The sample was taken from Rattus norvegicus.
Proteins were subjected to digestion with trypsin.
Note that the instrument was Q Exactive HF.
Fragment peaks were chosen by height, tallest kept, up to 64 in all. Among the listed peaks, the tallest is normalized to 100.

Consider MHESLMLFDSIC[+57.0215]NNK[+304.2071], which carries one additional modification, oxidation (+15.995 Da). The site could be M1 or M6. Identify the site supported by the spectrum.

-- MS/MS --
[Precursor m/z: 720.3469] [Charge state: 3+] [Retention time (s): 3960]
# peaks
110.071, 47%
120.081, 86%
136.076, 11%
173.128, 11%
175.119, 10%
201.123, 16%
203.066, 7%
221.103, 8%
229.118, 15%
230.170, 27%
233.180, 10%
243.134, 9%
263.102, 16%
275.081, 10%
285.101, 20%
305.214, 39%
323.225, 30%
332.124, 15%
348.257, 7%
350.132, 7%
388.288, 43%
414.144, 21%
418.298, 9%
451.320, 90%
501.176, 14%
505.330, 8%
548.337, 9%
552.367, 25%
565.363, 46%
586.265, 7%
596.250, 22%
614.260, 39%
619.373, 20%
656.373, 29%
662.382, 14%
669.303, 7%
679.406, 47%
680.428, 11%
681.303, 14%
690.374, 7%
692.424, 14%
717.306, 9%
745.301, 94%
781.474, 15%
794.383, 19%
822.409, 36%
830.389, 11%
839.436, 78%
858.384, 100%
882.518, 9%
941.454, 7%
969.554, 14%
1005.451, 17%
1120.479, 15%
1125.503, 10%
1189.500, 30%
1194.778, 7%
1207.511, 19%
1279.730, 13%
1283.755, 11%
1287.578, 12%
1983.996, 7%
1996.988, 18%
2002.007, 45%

With the modification at M1, the peptide reads M[+15.9949]HESLMLFDSIC[+57.0215]NNK[+304.2071]. Take b2 at 285.101, b3 at 414.144 and b5 at 614.260: this evidence fits M1 and not M6.

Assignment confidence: fairly confident
Alternative assignments: MH[+15.9949]ESLMLFDSIC[+57.0215]NNK[+304.2071] [doubtful]
Annotation, taking the likeliest candidate:
110.071  immonium H
120.081  immonium F
173.128  int(SL-CO)
201.123  int(SL)
203.066  int(DS)
221.103  b2-CH4SO
263.102  int(FD)
275.081  int(C[+57.0215]N)
285.101  b2
305.214  cleaved tag
332.124  int(FDS-H2O)
350.132  int(FDS)
414.144  b3
451.320  y1
501.176  b4
548.337  y2-NH3
565.363  y2
586.265  a5
596.250  b5-H2O
614.260  b5
662.382  y3-NH3
679.406  y3
681.303  b6-CH4SO
717.306  a6
745.301  b6
794.383  b7-CH4SO
822.409  y4-NH3
830.389  a7
839.436  y4
858.384  b7
941.454  b8-CH4SO
1005.451  b8
1120.479  b9
1189.500  b10-H2O
1207.511  b10